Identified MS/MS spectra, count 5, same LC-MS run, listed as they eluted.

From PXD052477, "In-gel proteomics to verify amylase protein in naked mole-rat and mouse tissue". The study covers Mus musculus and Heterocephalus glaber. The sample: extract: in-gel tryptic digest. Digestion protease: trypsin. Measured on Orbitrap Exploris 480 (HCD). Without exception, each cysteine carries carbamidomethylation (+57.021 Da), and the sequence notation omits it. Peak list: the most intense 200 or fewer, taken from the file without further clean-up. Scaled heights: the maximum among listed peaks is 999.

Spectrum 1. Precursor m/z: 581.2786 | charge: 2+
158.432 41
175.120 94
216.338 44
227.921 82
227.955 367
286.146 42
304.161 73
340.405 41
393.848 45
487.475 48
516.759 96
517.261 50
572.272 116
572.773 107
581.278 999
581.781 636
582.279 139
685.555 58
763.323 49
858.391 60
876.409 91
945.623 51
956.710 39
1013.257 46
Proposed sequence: ERISNEEER (high, 99%)
Modified residues: none; Molecular formula: C45H76N16O20; Bonds covered: 5 of 8; Observed mass: 1160.543 Da
Peak assignments:
175.12	y1
286.15	b2
304.16	y2
516.76	y8(2+)
517.26	y8(2+) 13C
572.27	prec-H2O(2+)
572.77	prec-H2O(2+) 13C
581.28	prec(2+)
581.78	prec(2+) 13C
582.28	prec(2+) 13C2
763.32	y6
858.39	b7
876.41	y7

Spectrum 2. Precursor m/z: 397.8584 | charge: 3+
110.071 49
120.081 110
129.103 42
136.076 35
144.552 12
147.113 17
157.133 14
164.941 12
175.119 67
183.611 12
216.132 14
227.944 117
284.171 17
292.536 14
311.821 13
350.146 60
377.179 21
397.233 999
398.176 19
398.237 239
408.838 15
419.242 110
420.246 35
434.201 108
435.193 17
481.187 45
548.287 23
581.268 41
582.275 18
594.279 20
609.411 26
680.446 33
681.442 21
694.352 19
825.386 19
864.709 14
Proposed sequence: QTHMLFGSDR (high, 99%)
Modified residues: none; Molecular formula: C50H78N16O16S; Bonds covered: 6 of 9; Observed mass: 1190.553 Da
Peak assignments:
110.07	Imm-H
120.08	Imm-F
175.12	y1
350.15	b3-NH3
377.18	y3
434.20	y4
481.19	b4-NH3
581.27	y5
582.28	y5 13C
594.28	b5-NH3
694.35	y6
825.39	y7

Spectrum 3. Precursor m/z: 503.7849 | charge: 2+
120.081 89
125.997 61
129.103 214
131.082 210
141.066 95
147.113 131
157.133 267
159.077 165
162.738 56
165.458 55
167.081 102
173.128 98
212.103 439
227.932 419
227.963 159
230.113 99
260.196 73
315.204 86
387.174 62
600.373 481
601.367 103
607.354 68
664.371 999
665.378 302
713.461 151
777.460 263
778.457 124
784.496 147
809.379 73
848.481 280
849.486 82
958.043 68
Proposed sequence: ASAIGM[+15.9949]SLIK (high, 99%)
Modified residues: oxidation on M6; Molecular formula: C43H79N11O14S; Bonds covered: 6 of 9; Observed mass: 1005.555 Da
Peak assignments:
129.10	y1-H2O
131.08	a2
141.07	b2-H2O
147.11	y1
159.08	b2
212.10	b3-H2O
230.11	b3
260.20	y2
600.37	y6-CH4SO
607.35	y5
664.37	y6
665.38	y6 13C
713.46	y7-CH4SO
777.46	y7
778.46	y7 13C
784.50	y8-CH4SO
848.48	y8
849.49	y8 13C

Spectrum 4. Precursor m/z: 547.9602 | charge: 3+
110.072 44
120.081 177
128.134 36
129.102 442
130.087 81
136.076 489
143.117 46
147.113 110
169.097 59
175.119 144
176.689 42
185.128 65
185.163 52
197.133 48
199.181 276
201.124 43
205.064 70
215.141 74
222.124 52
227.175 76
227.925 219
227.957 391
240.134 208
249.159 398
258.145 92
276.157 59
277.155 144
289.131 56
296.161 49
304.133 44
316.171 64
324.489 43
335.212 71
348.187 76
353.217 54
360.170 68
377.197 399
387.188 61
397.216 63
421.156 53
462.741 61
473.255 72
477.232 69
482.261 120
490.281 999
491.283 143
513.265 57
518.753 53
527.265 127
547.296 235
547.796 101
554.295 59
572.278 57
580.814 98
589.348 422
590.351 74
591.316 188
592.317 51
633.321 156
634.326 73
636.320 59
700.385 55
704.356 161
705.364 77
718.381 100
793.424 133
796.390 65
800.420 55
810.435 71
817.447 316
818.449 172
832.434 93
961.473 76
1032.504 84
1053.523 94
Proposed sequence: [-17.0265]-QKLEKAENEVLAMR (high, 99%)
Modified residues: cyclisation to pyroglutamate on the N-terminus; Molecular formula: C70H120N20O23S; Bonds covered: 11 of 13; Observed mass: 1640.859 Da
Peak assignments:
175.12	y1
185.13	int. LA
222.12	b2-H2O
240.13	b2
258.15	int. EK
289.13	y2-NH3
316.17	int. LAM
335.21	b3-H2O
353.22	b3
360.17	y3-NH3
377.20	y3
462.74	b8(2+)
473.26	y4-NH3
482.26	b4
490.28	y4
491.28	y4 13C
518.75	b9-NH3(2+)
527.27	b9(2+)
580.81	y10(2+)
589.35	y5
590.35	y5 13C
636.32	y11-H2O(2+)
700.39	y6-H2O
718.38	y6
810.44	b7
832.43	y7
961.47	y8
1032.50	y9
1053.52	b9

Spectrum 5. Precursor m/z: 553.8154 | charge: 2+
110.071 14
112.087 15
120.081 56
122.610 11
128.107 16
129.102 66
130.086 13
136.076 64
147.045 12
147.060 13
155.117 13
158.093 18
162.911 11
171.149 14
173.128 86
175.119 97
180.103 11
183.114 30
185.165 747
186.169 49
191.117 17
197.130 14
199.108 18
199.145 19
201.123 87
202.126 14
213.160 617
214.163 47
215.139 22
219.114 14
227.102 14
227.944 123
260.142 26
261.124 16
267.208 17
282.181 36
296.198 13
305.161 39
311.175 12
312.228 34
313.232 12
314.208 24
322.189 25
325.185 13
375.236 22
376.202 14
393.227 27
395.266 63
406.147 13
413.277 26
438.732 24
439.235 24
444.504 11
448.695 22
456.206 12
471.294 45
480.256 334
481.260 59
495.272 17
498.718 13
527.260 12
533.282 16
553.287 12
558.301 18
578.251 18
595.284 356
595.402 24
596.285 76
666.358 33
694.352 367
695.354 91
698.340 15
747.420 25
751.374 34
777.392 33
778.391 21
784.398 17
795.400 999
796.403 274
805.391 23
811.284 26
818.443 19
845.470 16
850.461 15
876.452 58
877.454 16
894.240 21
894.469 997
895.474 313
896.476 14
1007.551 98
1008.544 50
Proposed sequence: VLVTVDSAFR (high, 99%)
Modified residues: none; Molecular formula: C50H83N13O15; Bonds covered: 9 of 9; Observed mass: 1105.616 Da
Peak assignments:
112.09	Imm-R-NH3
120.08	Imm-F
158.09	y1-NH3
173.13	int. VT-CO
175.12	y1
183.11	int. VT-H2O
185.17	a2
186.17	a2 13C
191.12	int. AF-CO
201.12	int. VT
202.13	int. VT 13C
213.16	b2
214.16	b2 13C
219.11	int. AF
296.20	int. LVT-H2O
305.16	y2-NH3
312.23	b3
313.23	b3 13C
314.21	int. LVT
322.19	y2
376.20	y3-NH3
393.23	y3
395.27	b4-H2O
413.28	b4
438.73	y8-H2O(2+)
439.24	y8-H2O(2+) 13C
480.26	y4
481.26	y4 13C
495.27	y9-H2O(2+)
595.28	y5
596.29	y5 13C
694.35	y6
695.35	y6 13C
777.39	y7-H2O
778.39	y7-H2O 13C
795.40	y7
796.40	y7 13C
876.45	y8-H2O
877.45	y8-H2O 13C
894.47	y8
895.47	y8 13C
896.48	y8 13C2
1007.55	y9